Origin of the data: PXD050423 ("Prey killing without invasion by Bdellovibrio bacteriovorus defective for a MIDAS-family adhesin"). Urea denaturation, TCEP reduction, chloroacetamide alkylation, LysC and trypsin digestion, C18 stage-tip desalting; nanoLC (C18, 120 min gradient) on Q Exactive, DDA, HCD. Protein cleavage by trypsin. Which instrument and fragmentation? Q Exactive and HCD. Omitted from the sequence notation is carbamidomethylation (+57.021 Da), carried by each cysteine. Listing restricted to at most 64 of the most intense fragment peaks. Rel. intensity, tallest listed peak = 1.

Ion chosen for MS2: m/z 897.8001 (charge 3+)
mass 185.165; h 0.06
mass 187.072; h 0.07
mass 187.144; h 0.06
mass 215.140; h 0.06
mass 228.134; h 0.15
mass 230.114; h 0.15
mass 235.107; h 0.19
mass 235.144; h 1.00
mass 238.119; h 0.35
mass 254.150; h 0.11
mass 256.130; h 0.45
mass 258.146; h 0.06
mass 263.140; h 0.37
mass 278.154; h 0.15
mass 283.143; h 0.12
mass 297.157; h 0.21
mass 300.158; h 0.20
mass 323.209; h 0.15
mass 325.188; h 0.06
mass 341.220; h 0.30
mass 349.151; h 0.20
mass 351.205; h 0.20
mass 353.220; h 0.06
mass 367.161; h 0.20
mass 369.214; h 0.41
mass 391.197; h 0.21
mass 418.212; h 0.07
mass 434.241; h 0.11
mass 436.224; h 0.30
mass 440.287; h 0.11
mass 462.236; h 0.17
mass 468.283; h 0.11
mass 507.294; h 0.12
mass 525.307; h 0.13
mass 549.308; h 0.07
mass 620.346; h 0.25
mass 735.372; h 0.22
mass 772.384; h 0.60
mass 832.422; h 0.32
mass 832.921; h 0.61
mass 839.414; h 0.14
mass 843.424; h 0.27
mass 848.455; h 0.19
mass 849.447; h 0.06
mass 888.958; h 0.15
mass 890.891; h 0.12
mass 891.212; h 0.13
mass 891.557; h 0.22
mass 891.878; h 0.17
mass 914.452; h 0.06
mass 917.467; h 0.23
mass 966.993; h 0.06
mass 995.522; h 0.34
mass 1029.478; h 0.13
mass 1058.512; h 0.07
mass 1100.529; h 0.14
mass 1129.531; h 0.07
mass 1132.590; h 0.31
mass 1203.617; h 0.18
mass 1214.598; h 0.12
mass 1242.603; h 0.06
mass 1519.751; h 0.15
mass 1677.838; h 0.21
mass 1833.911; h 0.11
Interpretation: YVQPGTIVGVGTGSTAAHFIDALGTMK
Probability: 99%
Modifications: none; Chemical formula: C120H191N31O37S; Calculated monoisotopic mass: 2690.3738 Da; Matched intensity: 53%; Backbone bonds with an ion: 16 of 26; Precursor neutral mass: 2690.378 Da; Order not shown by the fragments: Y1-V2, P4-I7, G11-T12, G13-A16, G24-T25, M26-K27
Matched peaks: 278.154 = y(2), 436.224 = y(4), 549.308 = y(5), 620.346 = y(6), 735.372 = y(7), 848.455 = y(8), 995.522 = y(9), 1132.590 = y(10), 1203.617 = y(11), 1519.751 = y(15), 1677.838 = y(17), 839.414 = y(17)(2+), 888.958 = y(18)(2+), 1833.911 = y(19), 917.467 = y(19)(2+), 966.993 = y(20)(2+), 263.140 = b(2), 391.197 = b(3), 418.212 = y(4)-H2O, 235.144 = a(2), 238.119 = internal PGT-H2O, 256.130 = internal PGT, 258.146 = internal VGT, 283.143 = internal QPG, 300.158 = internal IDA, 325.188 = internal VQP, 369.214 = internal PGTI, 468.283 = internal PGTIV, 525.307 = internal PGTIVG